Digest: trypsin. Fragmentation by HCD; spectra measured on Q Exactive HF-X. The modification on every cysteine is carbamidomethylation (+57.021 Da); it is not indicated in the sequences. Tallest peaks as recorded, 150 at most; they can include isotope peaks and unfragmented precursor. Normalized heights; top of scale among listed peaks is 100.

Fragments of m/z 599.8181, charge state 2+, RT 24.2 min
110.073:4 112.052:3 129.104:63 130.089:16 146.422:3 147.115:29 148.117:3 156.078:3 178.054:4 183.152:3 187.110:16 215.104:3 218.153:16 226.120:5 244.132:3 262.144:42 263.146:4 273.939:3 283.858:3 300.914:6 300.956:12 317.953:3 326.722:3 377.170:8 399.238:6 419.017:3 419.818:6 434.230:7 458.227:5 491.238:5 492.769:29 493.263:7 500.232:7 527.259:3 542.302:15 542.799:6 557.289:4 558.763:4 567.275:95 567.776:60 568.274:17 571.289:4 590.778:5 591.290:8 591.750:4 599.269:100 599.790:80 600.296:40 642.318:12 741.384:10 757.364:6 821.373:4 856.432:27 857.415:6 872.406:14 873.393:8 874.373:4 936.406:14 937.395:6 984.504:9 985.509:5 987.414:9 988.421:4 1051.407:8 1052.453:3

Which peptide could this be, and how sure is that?
1) DVKDVAHSEAK (confidence 0.99)

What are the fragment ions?
  147.12 y1
  218.15 y2
  434.23 y4
  571.29 y5
  642.32 y6
  741.38 y7
  856.43 y8
  984.50 y9
  492.77 y9^2+
  542.30 y10^2+
  215.10 b2
  458.23 b4
  557.29 b5
  491.24 b9^2+
  129.10 y1-H2O
  130.09 y1-NH3
  187.11 a2
  591.29 precursor-NH3^2+
  110.07 imm H
  148.12 y1 isotope
  542.80 y10^2+ isotope
  985.51 y9 isotope

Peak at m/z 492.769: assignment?
The ion y9^2+ gives the peak at m/z 492.769; it corresponds to the last 9 residues (KDVAHSEAK), charge 2+.